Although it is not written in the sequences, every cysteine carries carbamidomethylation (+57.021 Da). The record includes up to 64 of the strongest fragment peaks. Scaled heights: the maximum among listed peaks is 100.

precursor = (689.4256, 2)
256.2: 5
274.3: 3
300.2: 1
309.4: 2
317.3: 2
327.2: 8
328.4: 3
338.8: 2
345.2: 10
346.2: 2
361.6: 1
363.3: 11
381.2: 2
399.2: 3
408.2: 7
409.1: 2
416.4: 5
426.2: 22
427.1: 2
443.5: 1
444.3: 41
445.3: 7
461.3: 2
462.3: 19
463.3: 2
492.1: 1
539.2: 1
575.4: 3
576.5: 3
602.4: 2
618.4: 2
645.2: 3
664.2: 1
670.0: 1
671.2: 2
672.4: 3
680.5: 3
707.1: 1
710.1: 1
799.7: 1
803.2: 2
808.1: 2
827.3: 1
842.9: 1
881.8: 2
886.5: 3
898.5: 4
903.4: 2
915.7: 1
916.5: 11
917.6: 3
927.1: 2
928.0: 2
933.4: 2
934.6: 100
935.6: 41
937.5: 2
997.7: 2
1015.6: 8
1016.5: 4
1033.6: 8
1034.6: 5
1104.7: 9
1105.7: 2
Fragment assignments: b3-H2O (256.2) | b4-H2O (327.2) | b4 (345.2) | y3 (363.3) | a5 (416.4) | b5-H2O (426.2) | b5-H2O M+1 (427.1) | b5 (444.3) | y4 (462.3) | y4 M+1 (463.3) | y5 (575.4) | y11++ (602.4) | precursor-H2O++ (680.5) | b9-H2O (898.5) | b9 (916.5) | y8 (934.6) | y8 M+1 (935.6) | b10-H2O (997.7) | b10 (1015.6) | b10 M+1 (1016.5) | y9 (1033.6) | y9 M+1 (1034.6) | y10 (1104.7) | y10 M+1 (1105.7)
Putative peptide: SSVAVPYVIVPLK(+6), high
Modified residues: a heavy SILAC label on K13 | Molecular formula: C60[13C]6H110N14O17 | Precursor error: -0.6 ppm | Share of listed intensity explained: 79% | Bonds covered: 7 of 12

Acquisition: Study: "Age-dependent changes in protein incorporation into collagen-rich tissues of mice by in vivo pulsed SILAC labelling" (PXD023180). Source organism: Mus musculus. Conditions of this sample: treatment: pulsed SILAC heavy lysine diet. Enzyme: trypsin. The experiment used CID for fragmentation. Fragment masses are of low resolution, good to about 0.5 m/z.